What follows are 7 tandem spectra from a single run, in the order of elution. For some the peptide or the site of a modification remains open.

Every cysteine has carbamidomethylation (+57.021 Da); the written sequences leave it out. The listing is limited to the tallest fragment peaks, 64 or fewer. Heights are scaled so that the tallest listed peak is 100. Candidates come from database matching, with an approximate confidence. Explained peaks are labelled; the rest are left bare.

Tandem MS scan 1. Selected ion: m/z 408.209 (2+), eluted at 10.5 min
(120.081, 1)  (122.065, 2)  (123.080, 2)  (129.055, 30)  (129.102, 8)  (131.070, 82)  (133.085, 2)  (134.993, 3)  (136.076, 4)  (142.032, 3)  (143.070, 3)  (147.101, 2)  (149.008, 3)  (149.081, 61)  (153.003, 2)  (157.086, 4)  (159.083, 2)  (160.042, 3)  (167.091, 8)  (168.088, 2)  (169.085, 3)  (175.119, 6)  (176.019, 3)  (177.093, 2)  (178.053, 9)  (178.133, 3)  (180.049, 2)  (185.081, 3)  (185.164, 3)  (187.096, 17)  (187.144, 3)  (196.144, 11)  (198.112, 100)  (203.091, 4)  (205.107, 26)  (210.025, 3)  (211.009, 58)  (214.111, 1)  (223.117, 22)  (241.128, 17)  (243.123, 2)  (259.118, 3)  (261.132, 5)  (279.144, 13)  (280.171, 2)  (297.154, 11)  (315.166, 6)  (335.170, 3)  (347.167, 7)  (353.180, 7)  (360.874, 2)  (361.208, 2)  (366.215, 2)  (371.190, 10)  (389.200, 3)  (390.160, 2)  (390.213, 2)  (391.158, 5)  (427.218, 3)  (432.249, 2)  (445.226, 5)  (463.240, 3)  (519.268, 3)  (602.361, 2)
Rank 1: no reliable match

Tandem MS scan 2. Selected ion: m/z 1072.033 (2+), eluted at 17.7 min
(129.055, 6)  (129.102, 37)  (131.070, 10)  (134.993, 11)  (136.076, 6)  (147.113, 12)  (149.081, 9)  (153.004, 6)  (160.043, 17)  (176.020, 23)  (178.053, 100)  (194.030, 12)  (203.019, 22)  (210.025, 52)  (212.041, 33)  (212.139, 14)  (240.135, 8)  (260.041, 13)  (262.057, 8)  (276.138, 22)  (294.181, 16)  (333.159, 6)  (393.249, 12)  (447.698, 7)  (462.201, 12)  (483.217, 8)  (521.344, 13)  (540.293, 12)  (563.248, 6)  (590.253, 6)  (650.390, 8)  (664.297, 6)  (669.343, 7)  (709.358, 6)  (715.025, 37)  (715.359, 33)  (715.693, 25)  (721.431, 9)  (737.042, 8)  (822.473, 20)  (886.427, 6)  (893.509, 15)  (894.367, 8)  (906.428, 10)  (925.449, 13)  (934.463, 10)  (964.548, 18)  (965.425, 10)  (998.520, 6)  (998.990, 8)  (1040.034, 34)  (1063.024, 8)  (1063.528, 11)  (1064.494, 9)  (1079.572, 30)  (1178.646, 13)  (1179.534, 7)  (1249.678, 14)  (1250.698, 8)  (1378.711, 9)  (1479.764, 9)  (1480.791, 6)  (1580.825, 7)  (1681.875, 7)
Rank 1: unidentified

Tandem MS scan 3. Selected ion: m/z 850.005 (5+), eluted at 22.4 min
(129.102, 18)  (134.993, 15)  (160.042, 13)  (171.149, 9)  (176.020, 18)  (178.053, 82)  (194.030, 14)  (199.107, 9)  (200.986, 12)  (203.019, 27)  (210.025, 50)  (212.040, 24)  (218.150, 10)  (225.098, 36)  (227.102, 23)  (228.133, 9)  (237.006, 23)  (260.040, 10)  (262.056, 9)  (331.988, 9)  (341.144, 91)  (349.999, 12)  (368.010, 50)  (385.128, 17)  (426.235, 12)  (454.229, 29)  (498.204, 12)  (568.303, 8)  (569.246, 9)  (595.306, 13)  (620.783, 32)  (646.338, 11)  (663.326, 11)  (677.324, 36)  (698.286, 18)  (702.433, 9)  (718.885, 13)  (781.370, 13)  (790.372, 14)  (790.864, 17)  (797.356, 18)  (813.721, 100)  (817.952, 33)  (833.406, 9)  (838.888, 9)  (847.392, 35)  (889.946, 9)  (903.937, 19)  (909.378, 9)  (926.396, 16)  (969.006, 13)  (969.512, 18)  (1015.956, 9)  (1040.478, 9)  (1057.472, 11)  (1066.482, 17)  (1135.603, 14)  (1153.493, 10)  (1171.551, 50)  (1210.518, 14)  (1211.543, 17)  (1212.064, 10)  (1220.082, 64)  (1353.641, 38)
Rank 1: no reliable match

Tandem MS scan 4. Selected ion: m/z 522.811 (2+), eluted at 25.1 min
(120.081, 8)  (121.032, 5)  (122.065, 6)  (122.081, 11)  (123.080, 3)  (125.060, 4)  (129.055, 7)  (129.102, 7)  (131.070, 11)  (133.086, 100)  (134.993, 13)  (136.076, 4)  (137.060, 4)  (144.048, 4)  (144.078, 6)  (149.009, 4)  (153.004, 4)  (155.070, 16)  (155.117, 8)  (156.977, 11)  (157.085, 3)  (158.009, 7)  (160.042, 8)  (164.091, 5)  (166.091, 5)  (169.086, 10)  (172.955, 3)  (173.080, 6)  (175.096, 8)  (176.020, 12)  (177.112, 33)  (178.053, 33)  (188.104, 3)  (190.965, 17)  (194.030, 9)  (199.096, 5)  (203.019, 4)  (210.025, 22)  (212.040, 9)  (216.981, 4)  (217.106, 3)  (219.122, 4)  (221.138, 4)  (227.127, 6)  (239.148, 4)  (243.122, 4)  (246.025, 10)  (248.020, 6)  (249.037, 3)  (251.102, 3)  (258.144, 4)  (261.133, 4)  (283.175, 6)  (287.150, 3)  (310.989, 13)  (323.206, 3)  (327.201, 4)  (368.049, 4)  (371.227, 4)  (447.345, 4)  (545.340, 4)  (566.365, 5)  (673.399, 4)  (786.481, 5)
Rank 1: unknown

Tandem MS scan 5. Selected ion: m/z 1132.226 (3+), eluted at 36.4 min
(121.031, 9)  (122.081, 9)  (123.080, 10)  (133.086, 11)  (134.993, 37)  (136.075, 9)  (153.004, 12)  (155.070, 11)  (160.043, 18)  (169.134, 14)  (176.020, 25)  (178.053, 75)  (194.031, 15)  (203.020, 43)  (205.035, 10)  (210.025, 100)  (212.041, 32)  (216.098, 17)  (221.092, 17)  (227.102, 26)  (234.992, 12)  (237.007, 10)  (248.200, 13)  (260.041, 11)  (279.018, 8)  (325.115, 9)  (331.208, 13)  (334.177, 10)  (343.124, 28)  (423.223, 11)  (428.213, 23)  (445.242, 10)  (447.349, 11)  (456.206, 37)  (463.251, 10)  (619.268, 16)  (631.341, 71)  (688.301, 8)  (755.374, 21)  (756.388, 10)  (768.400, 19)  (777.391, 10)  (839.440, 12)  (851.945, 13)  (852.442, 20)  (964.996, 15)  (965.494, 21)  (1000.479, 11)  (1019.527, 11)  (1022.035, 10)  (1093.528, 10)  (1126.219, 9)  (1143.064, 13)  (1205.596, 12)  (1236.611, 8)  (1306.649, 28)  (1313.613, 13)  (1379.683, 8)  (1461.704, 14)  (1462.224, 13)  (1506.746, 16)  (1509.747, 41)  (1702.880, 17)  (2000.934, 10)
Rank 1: no peptide assigned
Seems to contain ions of: QSSGLYSLSSVVSVTSSSQPVTCNVAHPATNTK, charge 3, m/z 1131.89; its peaks: 216.098 = b2 | 463.251 = y4 | 631.341 = y6 | 768.400 = y7 | 839.440 = y8 | 1509.747 = y14

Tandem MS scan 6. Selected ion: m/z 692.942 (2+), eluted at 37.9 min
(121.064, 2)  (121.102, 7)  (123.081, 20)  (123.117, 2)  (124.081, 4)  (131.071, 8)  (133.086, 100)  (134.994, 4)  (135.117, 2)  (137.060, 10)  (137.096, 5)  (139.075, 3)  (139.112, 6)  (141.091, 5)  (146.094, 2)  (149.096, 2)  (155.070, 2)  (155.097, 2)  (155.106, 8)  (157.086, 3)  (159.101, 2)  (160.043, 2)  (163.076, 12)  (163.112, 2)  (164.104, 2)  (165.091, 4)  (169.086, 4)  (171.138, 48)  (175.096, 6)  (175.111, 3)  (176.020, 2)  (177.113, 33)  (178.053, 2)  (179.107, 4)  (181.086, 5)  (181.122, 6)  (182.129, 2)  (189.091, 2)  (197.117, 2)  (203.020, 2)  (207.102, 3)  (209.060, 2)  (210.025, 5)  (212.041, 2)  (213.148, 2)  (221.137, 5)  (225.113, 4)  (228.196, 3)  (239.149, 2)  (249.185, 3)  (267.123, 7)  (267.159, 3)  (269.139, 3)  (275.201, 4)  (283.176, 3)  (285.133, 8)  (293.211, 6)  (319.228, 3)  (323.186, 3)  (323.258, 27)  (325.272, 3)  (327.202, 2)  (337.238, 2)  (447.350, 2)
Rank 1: not identified

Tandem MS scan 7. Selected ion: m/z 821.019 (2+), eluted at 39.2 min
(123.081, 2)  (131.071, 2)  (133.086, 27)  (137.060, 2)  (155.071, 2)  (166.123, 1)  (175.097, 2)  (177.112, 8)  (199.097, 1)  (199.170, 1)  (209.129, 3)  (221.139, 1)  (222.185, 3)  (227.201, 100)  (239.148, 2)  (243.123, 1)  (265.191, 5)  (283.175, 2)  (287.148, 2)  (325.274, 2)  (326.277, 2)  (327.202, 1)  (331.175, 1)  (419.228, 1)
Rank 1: not identified

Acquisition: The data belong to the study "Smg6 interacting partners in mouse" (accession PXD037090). Sample origin: Mus musculus. Experimental condition: material: testis lysate; treatment: immunoprecipitation with anti-SMG6. Proteins were subjected to digestion with trypsin. Precursors were fragmented using HCD; instrument: LTQ Orbitrap Elite.